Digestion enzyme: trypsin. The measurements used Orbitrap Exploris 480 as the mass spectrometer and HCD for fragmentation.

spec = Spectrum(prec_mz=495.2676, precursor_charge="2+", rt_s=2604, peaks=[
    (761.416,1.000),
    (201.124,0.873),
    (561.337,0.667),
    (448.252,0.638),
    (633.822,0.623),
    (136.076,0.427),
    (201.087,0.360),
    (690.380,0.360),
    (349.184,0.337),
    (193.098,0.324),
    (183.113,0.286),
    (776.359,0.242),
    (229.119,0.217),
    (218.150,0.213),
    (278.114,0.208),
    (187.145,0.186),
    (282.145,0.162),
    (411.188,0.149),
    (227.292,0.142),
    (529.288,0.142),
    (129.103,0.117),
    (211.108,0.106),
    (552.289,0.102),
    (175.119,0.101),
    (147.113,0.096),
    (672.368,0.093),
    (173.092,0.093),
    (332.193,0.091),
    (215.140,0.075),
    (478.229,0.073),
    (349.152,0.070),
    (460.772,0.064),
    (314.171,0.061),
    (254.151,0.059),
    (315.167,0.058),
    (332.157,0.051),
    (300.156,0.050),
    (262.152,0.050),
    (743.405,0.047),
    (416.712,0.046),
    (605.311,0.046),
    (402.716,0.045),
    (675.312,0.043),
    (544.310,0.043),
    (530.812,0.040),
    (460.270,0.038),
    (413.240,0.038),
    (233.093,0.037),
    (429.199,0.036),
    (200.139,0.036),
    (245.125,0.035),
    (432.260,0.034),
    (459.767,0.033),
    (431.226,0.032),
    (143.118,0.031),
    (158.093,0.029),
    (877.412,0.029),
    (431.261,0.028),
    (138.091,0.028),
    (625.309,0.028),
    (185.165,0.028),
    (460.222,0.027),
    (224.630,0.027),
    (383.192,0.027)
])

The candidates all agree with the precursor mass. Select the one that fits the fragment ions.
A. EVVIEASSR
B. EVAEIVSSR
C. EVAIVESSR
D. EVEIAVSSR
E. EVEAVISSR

Choose B, EVAEIVSSR. Matches (b and y ions) = 5 for A, 11 for B, 9 for C, 7 for D and 7 for E.

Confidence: 99%
Marked peaks: 175.119 = y(1); 262.152 = y(2); 349.184 = y(3); 448.252 = y(4); 224.630 = y(4)^2; 561.337 = y(5); 690.380 = y(6); 761.416 = y(7); 229.119 = b(2); 300.156 = b(3); 429.199 = b(4); 158.093 = y(1)-NH3; 245.125 = y(2)-NH3; 332.157 = y(3)-NH3; 431.226 = y(4)-NH3; 544.310 = y(5)-NH3; 672.368 = y(6)-H2O; 743.405 = y(7)-H2O; 211.108 = b(2)-H2O; 282.145 = b(3)-H2O; 411.188 = b(4)-H2O; 201.124 = a(2); 173.092 = int(AE-CO); 201.087 = int(AE); 314.171 = int(AEI); 413.240 = int(VAEI)